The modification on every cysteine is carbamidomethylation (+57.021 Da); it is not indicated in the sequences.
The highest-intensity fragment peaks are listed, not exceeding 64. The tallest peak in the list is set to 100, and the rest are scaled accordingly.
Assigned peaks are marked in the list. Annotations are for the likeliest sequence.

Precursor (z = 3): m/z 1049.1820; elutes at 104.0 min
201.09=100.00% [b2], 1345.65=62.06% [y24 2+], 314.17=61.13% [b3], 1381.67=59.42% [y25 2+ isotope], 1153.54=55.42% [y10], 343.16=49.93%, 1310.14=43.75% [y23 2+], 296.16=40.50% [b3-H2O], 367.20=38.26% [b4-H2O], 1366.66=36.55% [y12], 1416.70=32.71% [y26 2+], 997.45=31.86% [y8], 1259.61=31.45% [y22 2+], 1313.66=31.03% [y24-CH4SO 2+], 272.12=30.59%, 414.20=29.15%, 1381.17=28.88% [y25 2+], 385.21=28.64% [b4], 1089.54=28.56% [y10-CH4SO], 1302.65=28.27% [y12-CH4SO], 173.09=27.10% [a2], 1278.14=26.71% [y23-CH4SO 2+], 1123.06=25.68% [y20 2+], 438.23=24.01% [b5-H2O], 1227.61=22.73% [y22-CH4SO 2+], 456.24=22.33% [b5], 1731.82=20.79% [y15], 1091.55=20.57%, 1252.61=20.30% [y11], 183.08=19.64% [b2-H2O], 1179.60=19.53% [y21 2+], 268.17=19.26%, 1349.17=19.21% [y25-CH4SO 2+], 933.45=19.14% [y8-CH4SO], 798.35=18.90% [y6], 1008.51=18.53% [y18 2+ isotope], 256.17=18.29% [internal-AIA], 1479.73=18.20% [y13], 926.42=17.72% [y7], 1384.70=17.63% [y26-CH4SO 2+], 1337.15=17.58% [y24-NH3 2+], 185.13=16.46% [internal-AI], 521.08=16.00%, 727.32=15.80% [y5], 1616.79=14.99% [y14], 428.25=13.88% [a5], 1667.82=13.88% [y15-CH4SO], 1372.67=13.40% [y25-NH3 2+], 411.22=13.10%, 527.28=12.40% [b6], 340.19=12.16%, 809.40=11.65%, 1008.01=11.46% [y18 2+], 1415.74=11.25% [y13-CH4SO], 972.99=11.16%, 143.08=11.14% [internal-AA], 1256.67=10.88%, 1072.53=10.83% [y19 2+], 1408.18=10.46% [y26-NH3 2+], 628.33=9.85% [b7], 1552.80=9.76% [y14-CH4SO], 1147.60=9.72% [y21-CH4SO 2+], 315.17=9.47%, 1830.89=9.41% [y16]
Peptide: EAIAAATCLTEALVDHLNVGVAQAYM[+15.9949]NQR
P(correct): 99%
PTMs: oxidation on M26
Calculated mass: 3144.5332 Da
Bond coverage: 21 of 28
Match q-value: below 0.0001
Observed mass: 3144.524 Da
Order taken from the database: E1-A2, A12-L13, G20-V21, Y25-R29

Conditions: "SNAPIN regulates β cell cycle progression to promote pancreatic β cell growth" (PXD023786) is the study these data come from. The sample under study is from Mus musculus. The sample: strain: Min6; material: pancreatic beta cell line cells; treatment: anti-Flag pull-down; extract: Flag immunoprecipitation eluate. Digestion protease: trypsin. Spectra were recorded on Orbitrap Fusion Lumos using HCD fragmentation.